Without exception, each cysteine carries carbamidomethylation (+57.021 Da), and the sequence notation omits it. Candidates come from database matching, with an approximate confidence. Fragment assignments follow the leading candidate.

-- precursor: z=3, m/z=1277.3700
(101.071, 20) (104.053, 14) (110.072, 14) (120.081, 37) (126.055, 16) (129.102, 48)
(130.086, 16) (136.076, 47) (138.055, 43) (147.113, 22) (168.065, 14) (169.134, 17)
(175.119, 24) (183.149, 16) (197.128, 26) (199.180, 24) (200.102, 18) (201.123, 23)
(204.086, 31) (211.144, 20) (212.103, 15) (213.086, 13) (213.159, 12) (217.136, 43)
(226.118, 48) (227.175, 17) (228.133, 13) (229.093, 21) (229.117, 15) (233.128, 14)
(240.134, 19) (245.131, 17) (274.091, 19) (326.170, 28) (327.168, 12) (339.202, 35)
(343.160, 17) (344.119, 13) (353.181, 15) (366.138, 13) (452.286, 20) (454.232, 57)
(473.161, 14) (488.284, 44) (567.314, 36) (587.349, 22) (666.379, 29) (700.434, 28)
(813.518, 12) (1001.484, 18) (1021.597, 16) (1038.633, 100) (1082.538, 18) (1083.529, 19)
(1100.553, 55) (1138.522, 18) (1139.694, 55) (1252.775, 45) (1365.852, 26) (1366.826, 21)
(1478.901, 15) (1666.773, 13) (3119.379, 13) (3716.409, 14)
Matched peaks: 147.11 y1; 488.28 y4; 587.35 y5; 700.43 y6; 813.52 y7; 1038.63 y9; 1139.69 y10; 1252.78 y11; 1365.85 y12; 201.12 b2; 1001.48 b11; 1100.55 b12; 129.10 y1-H2O; 130.09 y1-NH3; 1021.60 y9-NH3; 240.13 b3-H2O; 1082.54 b12-H2O; 1083.53 b12-NH3; 326.17 internal PVE; 327.17 internal TPQ; 339.20 internal PQI; 343.16 internal ENV; 344.12 internal NND; 452.29 internal PQIL; 454.23 internal PVEQ; 473.16 internal ENND; 567.31 internal PVEQI; 666.38 internal PVEQIV; 101.07 immonium Q
What it could be: {"VTGISGATAENVPVEQIVENNDIIILTPQILVNNLK at M+1": "favoured, 65%", "VTGISGATAENVPVEQIVENN[+0.9840]DIIILTPQILVNNLK": "outside chance, 10%", "VTGISGATAENVPVEQIVEN[+0.9840]NDIIILTPQILVNNLK": "outside chance, 10%", "VTGISGATAENVPVEQ[+0.9840]IVENNDIIILTPQILVNNLK": "outside chance, 5%"}
Observed mass: 3829.088 Da (M+1 peak)

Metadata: The biological material was derived from Homo sapiens. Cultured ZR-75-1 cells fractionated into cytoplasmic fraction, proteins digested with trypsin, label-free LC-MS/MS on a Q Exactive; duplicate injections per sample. Experimental condition: strain: ZR-75-1; material: cultured breast cancer cells; health: breast carcinoma cell line; method: label-free LC-MS/MS, Q Exactive. Proteolysis was carried out with trypsin. Fragment ions were generated by HCD.